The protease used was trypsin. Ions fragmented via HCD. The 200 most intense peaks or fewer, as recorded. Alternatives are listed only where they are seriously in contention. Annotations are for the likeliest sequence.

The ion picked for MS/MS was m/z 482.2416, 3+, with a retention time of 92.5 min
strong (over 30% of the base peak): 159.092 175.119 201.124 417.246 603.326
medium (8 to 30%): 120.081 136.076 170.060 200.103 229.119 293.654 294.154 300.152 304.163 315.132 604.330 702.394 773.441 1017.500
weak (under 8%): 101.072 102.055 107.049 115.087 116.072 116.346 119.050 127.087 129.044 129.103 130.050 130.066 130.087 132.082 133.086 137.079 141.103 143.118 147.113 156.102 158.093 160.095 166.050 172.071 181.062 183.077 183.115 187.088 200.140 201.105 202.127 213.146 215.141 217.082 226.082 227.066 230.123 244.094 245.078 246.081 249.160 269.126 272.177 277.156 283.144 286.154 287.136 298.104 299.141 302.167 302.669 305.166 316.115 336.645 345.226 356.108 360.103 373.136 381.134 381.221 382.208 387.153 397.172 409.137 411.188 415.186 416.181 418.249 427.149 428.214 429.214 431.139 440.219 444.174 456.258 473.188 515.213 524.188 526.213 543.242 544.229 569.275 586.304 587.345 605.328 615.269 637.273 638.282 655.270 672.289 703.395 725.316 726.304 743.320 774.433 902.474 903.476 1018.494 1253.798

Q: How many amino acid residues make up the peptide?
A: 12 residues in total.

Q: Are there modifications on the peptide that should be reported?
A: Modifications to report: none.

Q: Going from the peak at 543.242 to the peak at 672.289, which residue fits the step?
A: The distance between the peaks is 129.047, which fits the residue mass of glutamate (E), 129.043.

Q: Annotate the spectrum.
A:
| m/z | ion |
|---|---|
| 175.12 | y1 +R |
| 304.16 | y2 +E |
| 417.25 | y3 +L |
| 603.33 | y4 +W |
| 302.17 | y4^2+ |
| 702.39 | y5 +V |
| 902.47 | y7 +EA |
| 1017.50 | y8 +D |
| 229.12 | b2 +DL |
| 300.15 | b3 +A |
| 428.21 | b4 +Q |
| 543.24 | b5 +D |
| 672.29 | b6 +E |
| 743.32 | b7 +A |
| 158.09 | y1-17 |
| 286.15 | y2-18 |
| 287.14 | y2-17 |
| 586.30 | y4-17 |
| 293.65 | y4-17^2+ |
| 411.19 | b4-17 |
| 526.21 | b5-17 |
| 725.32 | b7-18 |
| 201.12 | a2 |
| 200.10 | int(AQ) |
| 217.08 | int(DE-28) |
| 227.07 | int(DE-18) |
| 244.09 | int(QD) |
| 245.08 | int(DE) |
| 298.10 | int(DEA-18) |
| 315.13 | int(AQD) |
| 316.12 | int(DEA) |
| 373.14 | int(QDE) |
| 415.19 | int(DEAV) |
| 429.21 | int(WLE) |
| 444.17 | int(AQDE) |
| 101.07 | Q immonium |
| 102.06 | E immonium |
| 159.09 | W immonium |
| 160.10 | W immonium isotope |
| 201.11 | int(AQ) isotope |
| 202.13 | a2 isotope |
| 230.12 | b2 isotope |
| 246.08 | int(DE) isotope |
| 294.15 | y4-17^2+ isotope |
| 302.67 | y4^2+ isotope |
| 305.17 | y2 isotope |
| 418.25 | y3 isotope |
| 604.33 | y4 isotope |
| 605.33 | y4 2nd isotope |
| 703.40 | y5 isotope |

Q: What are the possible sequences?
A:
1. DLAQDEAVWLER - 0.99

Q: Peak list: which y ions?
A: y1, y2, y3, y4, y5, y7 and y8.

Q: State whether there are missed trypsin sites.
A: Missed sites: 0.

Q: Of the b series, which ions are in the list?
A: b2, b3, b4, b5, b6 and b7.

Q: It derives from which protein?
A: DNA-3-methyladenine glycosylase (MPG, P29372), residues 235 to 246.